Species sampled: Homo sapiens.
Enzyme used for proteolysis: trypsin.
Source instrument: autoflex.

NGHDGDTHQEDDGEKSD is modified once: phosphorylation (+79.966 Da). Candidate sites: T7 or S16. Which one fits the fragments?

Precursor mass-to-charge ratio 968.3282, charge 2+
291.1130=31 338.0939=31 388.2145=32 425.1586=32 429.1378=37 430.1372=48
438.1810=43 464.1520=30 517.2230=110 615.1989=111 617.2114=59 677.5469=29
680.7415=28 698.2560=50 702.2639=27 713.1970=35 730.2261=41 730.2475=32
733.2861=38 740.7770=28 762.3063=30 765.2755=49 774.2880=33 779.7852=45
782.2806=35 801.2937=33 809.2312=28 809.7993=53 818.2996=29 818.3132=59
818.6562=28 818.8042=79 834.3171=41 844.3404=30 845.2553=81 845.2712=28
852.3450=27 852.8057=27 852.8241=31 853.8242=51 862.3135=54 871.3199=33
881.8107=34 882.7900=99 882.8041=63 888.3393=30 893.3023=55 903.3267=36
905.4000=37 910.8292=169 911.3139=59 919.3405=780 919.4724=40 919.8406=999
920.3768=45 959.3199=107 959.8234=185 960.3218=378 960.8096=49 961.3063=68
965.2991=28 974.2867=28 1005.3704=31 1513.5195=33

Site assignment: S16 (NGHDGDTHQEDDGEKS[Phospho]D). Ion(s) y5 at 615.1989, b15 2+ at 818.3132 and y7 at 845.2553: match for S16, no match for T7.

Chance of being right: 0.99
Annotation:
  429.1378 y3
  464.1520 b5-NH3
  517.2230 y5-H3PO4
  615.1989 y5
  680.7415 b13-H2O 2+
  713.1970 y6-NH3
  730.2261 y6
  765.2755 y14-H3PO4 2+
  809.7993 b15-NH3 2+
  818.3132 b15 2+
  834.3171 b8
  845.2553 y7
  852.8241 b16-H3PO4 2+
  862.3135 y16-H3PO4 2+
  882.8041 y15 2+
  893.3023 b16-NH3 2+
  911.3139 y16 2+
  919.3405 parent-H3PO4 2+
  919.8406 parent-H3PO4 2+ isotope
  959.3199 parent-H2O 2+
  959.8234 parent-NH3 2+
  960.3218 parent-NH3 2+ isotope
  974.2867 y8